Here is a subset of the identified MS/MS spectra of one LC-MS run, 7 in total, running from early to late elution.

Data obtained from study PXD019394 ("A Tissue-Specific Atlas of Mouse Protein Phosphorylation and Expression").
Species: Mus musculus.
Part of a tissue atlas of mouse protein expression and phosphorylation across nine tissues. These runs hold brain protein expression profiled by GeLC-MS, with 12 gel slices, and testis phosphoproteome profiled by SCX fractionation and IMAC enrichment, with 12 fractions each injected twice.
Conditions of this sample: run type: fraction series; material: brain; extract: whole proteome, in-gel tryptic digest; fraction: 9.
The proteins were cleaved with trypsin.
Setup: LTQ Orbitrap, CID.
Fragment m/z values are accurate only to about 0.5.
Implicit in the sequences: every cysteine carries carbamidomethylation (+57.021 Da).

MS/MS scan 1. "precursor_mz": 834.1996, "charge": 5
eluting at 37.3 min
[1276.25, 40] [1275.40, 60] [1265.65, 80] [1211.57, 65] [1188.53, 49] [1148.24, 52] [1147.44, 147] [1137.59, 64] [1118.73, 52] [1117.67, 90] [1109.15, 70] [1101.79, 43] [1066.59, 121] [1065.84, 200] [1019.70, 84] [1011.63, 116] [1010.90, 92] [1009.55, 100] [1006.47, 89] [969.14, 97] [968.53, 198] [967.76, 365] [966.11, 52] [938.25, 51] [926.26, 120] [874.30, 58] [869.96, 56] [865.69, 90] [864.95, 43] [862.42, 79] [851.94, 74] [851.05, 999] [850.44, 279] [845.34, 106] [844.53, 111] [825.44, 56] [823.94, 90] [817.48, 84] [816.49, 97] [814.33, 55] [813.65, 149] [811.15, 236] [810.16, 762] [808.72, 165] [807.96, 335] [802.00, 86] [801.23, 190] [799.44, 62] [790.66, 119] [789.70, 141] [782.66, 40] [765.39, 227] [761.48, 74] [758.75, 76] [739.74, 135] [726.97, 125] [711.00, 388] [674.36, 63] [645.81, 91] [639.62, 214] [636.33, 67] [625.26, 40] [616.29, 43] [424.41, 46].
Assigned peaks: y4 at 424.41, y6 +SY at 674.36, y8 +TS at 862.42, y9 +M[Oxidation] at 1009.55, y10 +Q at 1137.59, y11 +Q at 1265.65, y14++ +PQQ at 810.16, y19++ at 1117.67, b13++ at 789.70, b17++ at 967.76, b19++ +PV at 1065.84, b19+++ at 711.00, b20++ +Y at 1147.44, b20+++ at 765.39, b21+++ +Q at 807.96, b22++ +Q at 1275.40, b7-H2O or b22+++ at 850.44, y17++ or y27-H2O+++ at 1019.70
Peptide call: RPTEQQQPQPHHIPTSAPVYQQPQQQQM[Oxidation]TSSYGGYK
Probability correct: 90%
Runners-up: -
Molecular formula: C180H272N54O59S
Share of listed intensity explained: 41%

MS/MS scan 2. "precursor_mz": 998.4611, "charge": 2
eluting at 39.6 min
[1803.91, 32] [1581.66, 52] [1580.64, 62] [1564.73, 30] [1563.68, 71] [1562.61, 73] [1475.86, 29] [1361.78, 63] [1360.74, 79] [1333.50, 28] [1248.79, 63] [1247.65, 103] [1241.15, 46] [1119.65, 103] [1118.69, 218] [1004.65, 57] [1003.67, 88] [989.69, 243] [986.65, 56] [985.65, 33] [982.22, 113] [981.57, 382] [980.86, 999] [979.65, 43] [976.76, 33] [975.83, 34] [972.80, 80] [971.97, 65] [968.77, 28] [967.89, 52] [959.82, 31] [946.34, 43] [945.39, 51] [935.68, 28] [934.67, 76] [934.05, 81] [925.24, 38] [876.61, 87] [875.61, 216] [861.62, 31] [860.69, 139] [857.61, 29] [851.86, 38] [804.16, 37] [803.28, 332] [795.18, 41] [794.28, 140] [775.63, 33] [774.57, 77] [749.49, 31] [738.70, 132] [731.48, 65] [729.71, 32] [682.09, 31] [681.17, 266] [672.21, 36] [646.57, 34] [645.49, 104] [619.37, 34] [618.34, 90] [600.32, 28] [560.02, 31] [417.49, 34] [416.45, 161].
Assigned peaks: y3 +KIR at 416.45, y5 +ND at 645.49, y6 +E at 774.57, y7 +T at 875.61, y8 +K at 1003.67, y9 +D at 1118.69, y9++ at 560.02, y10 +E at 1247.65, y11 +L at 1360.74, y11++ at 681.17, y12 +D at 1475.86, y12++ at 738.70, y13++ +E at 803.28, y14++ +D at 860.69, y15++ +F at 934.05, b6 at 749.49, b13 at 1580.64, y7-H2O at 857.61, y8-H2O at 985.65, y8-NH3 at 986.65, y13-H2O++ at 794.28, b5-H2O at 618.34, b6-H2O at 731.48, b15-H2O at 1803.91, p-H2O++ at 989.69, y3 isotope at 417.49, b5-H2O isotope at 619.37, y5 isotope at 646.57, y6 isotope at 775.63, y7 isotope at 876.61, y8 isotope at 1004.65, y9 isotope at 1119.65, y10 isotope at 1248.79, y11 isotope at 1361.78, b13 isotope at 1581.66
Peptide call: EFDEDLEDKTENDKIR
Probability correct: 99%
Runners-up: -
Molecular formula: C83H130N22O35
Share of listed intensity explained: 56%

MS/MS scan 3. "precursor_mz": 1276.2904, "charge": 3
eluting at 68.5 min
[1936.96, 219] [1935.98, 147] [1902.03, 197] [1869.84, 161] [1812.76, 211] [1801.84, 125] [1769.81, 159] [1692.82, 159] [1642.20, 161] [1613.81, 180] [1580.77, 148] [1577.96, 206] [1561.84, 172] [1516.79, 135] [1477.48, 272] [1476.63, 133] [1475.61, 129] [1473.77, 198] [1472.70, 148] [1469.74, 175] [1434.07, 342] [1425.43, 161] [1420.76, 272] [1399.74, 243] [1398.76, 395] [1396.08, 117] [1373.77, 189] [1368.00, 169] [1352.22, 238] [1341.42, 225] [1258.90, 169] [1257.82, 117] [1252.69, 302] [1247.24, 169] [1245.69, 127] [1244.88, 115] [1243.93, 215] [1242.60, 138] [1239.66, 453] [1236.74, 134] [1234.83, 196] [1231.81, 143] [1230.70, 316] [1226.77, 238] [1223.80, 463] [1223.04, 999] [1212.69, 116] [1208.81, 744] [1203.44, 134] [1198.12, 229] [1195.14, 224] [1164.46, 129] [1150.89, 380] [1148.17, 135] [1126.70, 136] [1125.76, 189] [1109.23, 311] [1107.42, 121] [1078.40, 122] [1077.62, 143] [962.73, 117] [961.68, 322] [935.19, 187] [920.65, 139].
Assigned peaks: y9 at 961.68, y28++ at 1561.84, y30+++ +MA at 1109.23, b16 at 1692.82, b18 +QD at 1935.98, b26++ at 1434.07, b33++ at 1812.76, b33+++ at 1208.81, y12-H2O at 1212.69, y12 or b22++ at 1230.70, y13 or b25-NH3++ at 1368.00, y15 or b15 at 1577.96, y9 isotope at 962.73
Peptide call: NESGDMAAVIHPNLQDQDWKPLHPGDPVFVSLDGK
Probability correct: 90%
Runners-up: -
Molecular formula: C169H256N46O54S
Share of listed intensity explained: 24%

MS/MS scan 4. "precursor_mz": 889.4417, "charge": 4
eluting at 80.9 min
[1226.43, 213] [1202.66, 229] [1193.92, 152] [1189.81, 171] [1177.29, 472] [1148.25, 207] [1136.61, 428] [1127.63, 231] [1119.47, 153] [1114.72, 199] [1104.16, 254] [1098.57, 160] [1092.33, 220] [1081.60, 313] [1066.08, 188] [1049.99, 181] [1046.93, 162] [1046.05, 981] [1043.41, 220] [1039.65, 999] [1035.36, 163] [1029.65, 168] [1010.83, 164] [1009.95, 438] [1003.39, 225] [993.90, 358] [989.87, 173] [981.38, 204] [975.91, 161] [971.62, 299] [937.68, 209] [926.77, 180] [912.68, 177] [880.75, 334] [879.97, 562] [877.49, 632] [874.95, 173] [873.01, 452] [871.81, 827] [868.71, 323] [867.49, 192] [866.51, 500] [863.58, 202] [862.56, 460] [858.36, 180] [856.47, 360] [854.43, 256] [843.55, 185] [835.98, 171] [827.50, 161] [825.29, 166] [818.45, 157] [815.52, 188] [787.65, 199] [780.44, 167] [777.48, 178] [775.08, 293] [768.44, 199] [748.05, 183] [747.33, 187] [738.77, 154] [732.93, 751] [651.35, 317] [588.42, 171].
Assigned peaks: y10 at 1039.65, y11 +Y at 1202.66, y16++ at 912.68, y19++ +PGI at 1046.05, b9 at 1003.39, b13++ at 732.93, b16++ +PGI at 866.51, b21++ at 1177.29, b10-H2O at 1098.57, b12++ or y12++ at 651.35, y20++ or b20++ at 1127.63
Peptide call: GFFNALHSELGQYPGITFCNVYPGPVQSDIVK
Probability correct: 90%
Runners-up: -
Molecular formula: C164H240N40O47S
Share of listed intensity explained: 28%

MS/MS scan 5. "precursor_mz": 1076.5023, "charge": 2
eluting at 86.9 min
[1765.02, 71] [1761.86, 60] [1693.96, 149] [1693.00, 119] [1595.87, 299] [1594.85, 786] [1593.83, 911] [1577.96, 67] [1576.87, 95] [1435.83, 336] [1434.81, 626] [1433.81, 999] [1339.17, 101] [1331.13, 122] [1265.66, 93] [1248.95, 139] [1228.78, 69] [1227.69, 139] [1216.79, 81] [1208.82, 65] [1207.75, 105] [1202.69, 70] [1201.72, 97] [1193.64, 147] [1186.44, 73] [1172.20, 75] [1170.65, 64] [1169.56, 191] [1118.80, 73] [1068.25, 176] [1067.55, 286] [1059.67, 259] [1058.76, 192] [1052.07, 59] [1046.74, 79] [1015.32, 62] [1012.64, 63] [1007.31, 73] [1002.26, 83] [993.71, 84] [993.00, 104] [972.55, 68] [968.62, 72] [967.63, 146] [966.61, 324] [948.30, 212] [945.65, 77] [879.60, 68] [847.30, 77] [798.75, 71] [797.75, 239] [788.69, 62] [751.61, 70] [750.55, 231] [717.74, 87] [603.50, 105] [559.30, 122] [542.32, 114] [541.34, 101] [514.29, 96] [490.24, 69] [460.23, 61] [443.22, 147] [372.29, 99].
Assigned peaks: y4 at 490.24, y5 +L at 603.50, y6 +F at 750.55, y7 +E at 879.60, y8 +S at 966.61, y10 +QL at 1207.75, y12 +PE at 1433.81, y12++ at 717.74, y13 +C at 1593.83, y13++ at 797.75, y14 +V at 1693.00, y14++ at 847.30, y16++ +MA at 948.30, y17++ +E at 1012.64, b4 at 460.23, b5 +V at 559.30, b8 +CPE at 945.65, y13-NH3 at 1576.87, b3-NH3 at 372.29, b4-NH3 at 443.22, b5-H2O at 541.34, b5-NH3 at 542.32, b10-NH3 at 1169.56, p-H2O++ at 1067.55, y6 isotope at 751.61, y8 isotope at 967.63, b10-NH3 isotope at 1170.65, y10 isotope at 1208.82, y12 isotope at 1434.81, y13-NH3 isotope at 1577.96, y13 isotope at 1594.85, y14 isotope at 1693.96
Peptide call: QEMAVCPEQLSEFLDSLR
Probability correct: 99%
Runners-up: -
Molecular formula: C91H146N24O32S2
Share of listed intensity explained: 66%

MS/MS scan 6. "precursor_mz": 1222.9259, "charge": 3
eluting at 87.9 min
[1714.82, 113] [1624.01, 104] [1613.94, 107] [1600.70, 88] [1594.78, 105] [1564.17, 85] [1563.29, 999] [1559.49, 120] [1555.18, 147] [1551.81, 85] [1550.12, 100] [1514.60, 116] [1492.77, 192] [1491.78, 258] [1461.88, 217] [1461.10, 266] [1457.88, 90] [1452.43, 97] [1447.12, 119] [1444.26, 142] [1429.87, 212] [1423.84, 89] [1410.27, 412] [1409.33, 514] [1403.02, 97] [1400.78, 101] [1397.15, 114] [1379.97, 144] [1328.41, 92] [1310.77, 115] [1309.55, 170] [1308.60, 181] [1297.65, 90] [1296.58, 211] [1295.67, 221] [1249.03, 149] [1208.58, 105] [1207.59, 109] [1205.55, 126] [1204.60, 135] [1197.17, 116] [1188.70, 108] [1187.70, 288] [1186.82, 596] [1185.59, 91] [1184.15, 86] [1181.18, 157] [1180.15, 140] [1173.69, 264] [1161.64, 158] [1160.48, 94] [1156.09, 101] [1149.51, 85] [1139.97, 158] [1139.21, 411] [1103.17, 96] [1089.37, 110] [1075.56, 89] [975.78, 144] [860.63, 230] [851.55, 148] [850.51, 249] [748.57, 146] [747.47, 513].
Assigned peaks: y6 at 747.47, y7 +I at 860.63, y10 +SVD at 1161.64, y12 +DF at 1423.84, y13 +Q at 1551.81, y14 +Y at 1714.82, y20++ at 1186.82, y24++ at 1409.33, y26++ +PL at 1514.60, b7 at 850.51, b11 at 1295.67, b13 +PV at 1491.78, b20++ at 1180.15, y6 isotope at 748.57, b7 isotope at 851.55, b11 isotope at 1296.58, b13 isotope at 1492.77
Peptide call: KNNWPPLPSNFPVGPCFYQDFSVDIPVEFQK
Probability correct: 90%
Runners-up: -
Molecular formula: C173H244N40O47S
Share of listed intensity explained: 35%

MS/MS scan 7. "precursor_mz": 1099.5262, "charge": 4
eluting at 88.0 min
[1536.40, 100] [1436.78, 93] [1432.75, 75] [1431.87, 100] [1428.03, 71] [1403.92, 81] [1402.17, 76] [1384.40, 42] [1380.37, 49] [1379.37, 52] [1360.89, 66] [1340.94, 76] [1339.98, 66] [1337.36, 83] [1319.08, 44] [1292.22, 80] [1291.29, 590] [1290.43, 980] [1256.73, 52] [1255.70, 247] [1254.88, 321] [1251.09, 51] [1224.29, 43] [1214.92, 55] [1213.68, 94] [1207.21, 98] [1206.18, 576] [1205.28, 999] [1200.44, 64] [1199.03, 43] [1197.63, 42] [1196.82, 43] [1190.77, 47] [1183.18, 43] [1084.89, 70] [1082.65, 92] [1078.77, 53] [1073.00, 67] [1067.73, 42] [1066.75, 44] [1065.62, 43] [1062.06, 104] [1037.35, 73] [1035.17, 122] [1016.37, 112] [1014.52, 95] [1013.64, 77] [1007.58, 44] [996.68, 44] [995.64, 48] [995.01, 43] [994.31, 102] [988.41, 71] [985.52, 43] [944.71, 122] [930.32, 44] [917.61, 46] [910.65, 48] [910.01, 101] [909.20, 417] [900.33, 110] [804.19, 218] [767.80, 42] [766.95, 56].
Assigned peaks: y21++ at 1205.28, y21+++ at 804.19, y22++ +V at 1254.88, y23++ +A at 1290.43, y25++ +QV at 1403.92, b8 at 900.33, b9 +L at 1013.64, b11 +AE at 1213.68, b12 +F at 1360.89, b13 +A at 1431.87, b17++ at 909.20, b18++ +A at 944.71, b19++ +V at 994.31, b9-H2O at 995.64, b13 isotope at 1432.75
Peptide call: LLSENEDVLAEFATGQVAVPEDGSWM[Oxidation]EISHTFIDYGPGVR
Probability correct: 85%
Runners-up: -
Molecular formula: C195H292N48O66S
Share of listed intensity explained: 47%